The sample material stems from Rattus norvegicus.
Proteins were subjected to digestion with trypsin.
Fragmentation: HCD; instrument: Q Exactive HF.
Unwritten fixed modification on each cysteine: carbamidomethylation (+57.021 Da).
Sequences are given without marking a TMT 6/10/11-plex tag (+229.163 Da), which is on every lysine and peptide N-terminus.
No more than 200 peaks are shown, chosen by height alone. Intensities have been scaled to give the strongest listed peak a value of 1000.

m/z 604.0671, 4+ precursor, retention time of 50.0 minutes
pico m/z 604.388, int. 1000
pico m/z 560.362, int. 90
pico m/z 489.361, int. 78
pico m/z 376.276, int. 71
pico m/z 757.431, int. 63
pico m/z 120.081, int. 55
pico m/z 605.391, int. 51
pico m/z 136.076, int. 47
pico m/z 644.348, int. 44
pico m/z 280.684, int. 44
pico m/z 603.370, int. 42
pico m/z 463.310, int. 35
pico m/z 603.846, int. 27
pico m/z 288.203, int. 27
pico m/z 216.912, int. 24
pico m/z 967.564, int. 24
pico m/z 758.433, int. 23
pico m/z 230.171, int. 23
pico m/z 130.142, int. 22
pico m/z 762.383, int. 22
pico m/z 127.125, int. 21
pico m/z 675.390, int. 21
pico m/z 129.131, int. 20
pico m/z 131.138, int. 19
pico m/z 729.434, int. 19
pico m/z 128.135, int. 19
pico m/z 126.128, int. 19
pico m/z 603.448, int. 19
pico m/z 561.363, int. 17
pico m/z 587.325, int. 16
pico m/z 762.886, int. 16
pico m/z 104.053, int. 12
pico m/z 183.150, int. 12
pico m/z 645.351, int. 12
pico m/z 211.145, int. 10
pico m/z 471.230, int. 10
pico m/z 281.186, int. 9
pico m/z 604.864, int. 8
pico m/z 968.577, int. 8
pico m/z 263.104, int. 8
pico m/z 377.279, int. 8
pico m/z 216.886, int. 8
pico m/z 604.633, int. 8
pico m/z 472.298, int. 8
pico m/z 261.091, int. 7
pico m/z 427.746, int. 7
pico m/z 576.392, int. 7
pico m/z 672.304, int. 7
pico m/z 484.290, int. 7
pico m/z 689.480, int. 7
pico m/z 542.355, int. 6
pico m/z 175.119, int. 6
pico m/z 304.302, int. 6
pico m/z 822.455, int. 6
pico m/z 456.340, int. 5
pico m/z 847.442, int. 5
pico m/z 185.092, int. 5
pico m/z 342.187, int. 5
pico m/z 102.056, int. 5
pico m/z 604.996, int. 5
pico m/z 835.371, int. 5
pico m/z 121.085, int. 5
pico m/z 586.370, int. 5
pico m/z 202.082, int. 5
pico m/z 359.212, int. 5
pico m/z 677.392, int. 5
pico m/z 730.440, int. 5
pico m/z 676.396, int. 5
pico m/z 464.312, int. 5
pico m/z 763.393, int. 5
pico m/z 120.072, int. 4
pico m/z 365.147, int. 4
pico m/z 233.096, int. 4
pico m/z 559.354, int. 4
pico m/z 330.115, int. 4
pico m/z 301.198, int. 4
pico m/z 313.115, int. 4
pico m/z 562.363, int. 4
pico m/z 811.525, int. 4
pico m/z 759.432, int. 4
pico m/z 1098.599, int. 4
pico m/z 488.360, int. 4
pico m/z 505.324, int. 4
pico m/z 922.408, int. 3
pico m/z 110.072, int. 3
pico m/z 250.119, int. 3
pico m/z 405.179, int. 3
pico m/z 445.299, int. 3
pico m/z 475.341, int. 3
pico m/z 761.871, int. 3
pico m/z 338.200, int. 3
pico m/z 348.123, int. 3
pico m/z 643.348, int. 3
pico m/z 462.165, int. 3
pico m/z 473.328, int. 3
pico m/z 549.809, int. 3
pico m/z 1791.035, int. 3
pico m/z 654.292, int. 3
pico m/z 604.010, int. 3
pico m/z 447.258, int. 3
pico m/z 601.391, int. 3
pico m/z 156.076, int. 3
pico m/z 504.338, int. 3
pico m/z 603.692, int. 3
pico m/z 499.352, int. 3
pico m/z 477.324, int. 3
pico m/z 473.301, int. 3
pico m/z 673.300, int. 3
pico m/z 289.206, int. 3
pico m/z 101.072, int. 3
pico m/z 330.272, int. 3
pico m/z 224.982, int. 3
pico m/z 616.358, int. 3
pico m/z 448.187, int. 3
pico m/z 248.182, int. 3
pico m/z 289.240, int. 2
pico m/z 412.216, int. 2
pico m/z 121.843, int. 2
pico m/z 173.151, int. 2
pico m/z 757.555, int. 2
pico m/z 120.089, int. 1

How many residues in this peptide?
Length: 17 residues.

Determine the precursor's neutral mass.
That works out to 2412.239 Da: (m/z − 1.00728) × 4.

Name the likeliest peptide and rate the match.
ELN(deam)GLPIMESNYFDPSK (high, 99%)

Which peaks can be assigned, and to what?
imm E (102.056) | imm M (104.053) | imm F (120.081) | imm F+i (121.085) | reporter ion (126.128) | reporter ion (127.125) | reporter ion (128.135) | reporter ion (129.131) | reporter ion (130.142) | reporter ion (131.138) | imm Y (136.076) | LP-28 internal (183.150) | PS internal (185.092) | SN internal (202.082) | LP internal (211.145) | whole tag (230.171) | ME-28 internal (233.096) | ME internal (261.091) | FD internal (263.104) | y_3^2 (280.684) | y_3^2+i (281.186) | MES-18 internal (330.115) | y_4^2 (338.200) | PIM internal (342.187) | MES internal (348.123) | b_1 (359.212) | SNY internal (365.147) | y_1 (376.276) | y_1+i (377.279) | y_2-18 (445.299) | MESN internal (462.165) | y_2 (463.310) | y_2+i (464.312) | PIME internal (471.230) | b_2 (472.298) | b_2+i (473.301) | y_3-18 (542.355) | y_3 (560.362) | y_3+i (561.363) | y_3+2i (562.363) | b_3 (587.325) | b_4 (644.348) | b_4+i (645.351) | PIMESN internal (672.304) | y_4 (675.390) | y_4+i (676.396) | a_5 (729.434) | a_5+i (730.440) | b_5 (757.431) | b_5+i (758.433) | b_5+2i (759.432) | y_5 (822.455) | b_7 (967.564) | b_8 (1098.599)

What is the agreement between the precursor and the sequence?
The error is +4.3 ppm, given a calculated m/z of 604.0645.

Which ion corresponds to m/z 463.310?
Ion y_2 is the peak at m/z 463.310: the last 2 residues (SK), charge 1+.